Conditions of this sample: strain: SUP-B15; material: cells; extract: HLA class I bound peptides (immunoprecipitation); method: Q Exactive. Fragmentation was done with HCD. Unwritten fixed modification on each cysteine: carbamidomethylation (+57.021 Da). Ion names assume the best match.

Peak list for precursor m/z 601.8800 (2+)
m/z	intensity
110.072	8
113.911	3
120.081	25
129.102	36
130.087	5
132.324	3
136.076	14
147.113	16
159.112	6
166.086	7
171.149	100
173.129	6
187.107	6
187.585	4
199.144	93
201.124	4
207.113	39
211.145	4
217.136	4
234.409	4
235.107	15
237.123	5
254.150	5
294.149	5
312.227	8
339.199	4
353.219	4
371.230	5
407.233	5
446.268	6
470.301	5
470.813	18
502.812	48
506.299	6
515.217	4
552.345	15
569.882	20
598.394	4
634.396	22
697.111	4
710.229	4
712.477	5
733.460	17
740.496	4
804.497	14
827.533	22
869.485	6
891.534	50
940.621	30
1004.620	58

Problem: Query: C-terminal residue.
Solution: Lysine [K].

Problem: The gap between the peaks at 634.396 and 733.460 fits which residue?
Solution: The gap amounts to 99.064; the matching residue is valine (V) at residue mass 99.068.

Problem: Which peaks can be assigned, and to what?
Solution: 129.102 y1-H2O | 130.087 y1-NH3 | 147.113 y1 | 171.149 a2 | 173.129 internal LS-CO | 199.144 b2 | 201.124 internal LS | 294.149 y2 | 312.227 b3 | 371.230 internal VLSA | 407.233 y3 | 446.268 y8^2+ | 470.301 b5 | 470.813 y9-CH4SO^2+ | 502.812 y9^2+ | 506.299 y4 | 552.345 y10^2+ | 569.882 precursor-CH4SO^2+ | 634.396 y5 | 733.460 y6 | 804.497 y7 | 827.533 y8-CH4SO | 891.534 y8 | 940.621 y9-CH4SO | 1004.620 y9

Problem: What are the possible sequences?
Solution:
- VVLSAVKVLM(+15.99)K 99%

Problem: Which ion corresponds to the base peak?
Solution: Ion a2 is the peak at m/z 171.149: the first 2 residues (VV), charge 1+, minus CO.

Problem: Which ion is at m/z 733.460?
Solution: The peak at m/z 733.460 belongs to y6, i.e. the last 6 residues (VKVLMK), charge 1+.